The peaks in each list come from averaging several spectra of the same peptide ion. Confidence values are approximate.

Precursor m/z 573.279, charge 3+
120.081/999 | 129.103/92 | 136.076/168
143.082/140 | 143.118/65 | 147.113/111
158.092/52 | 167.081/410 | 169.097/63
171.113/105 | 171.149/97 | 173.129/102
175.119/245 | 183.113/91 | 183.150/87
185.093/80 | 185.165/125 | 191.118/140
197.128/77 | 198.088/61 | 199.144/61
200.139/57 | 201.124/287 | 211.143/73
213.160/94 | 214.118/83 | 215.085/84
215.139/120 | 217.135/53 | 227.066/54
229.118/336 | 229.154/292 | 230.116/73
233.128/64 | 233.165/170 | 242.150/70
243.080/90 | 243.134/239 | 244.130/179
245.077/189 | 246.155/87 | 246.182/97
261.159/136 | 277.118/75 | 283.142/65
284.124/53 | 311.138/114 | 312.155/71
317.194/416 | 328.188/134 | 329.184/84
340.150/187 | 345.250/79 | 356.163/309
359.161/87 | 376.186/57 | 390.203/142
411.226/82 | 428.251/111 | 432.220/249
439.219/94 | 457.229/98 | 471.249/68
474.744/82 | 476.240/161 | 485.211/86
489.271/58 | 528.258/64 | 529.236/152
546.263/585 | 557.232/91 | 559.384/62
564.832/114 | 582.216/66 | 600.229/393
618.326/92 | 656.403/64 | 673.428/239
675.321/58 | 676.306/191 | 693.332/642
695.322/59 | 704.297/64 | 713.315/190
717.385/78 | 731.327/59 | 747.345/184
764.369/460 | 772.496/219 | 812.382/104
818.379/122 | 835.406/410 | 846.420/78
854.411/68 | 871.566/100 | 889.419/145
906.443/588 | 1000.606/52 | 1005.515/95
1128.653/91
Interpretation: E(pyro)MLEDLVAAAFNDAAR, probability 0.99
Modifications: cyclisation to pyroglutamate on E1 | Bond coverage: 14 of 15 | Protein: Nucleoid-associated protein YbaB (ybaB, P0A8B5) | Residues: 67-82
Fragment matches: 120.081: imm F | 693.332: y6 | 906.443: y9 | 546.263: y5 | 764.369: y7 | 317.194: y3 | 835.406: y8 | 600.229: b5 | 229.118: int DL | 356.163: b3 | 201.124: int DL-CO | 432.220: y4 | 175.119: y1 | 243.134: int LE | 676.306: y6-NH3 | 713.315: b6 | 245.077: int ED | 747.345: y7-NH3 | 529.236: y5-NH3 | 889.419: y9-NH3 | 143.082: int AA | 328.188: int DLV | 185.165: int LV-CO | 818.379: y8-NH3 | 215.139: int LE-CO | 171.113: int VA | 812.382: b7 | 457.229: int EDLV | 1005.515: y10 | 213.160: int LV | 243.080: b2 | 246.155: y2 | 485.211: b4 | 215.085: a2 | 214.118: int AAA | 242.150: int VAA | 471.249: int LEDL | 143.118: int VA-CO | 528.258: y5-H2O | 675.321: y6-H2O | 227.066: int ED-H2O | 158.092: y1-NH3

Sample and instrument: The sample analysed here came from Escherichia coli. Precursor fragmentation: HCD.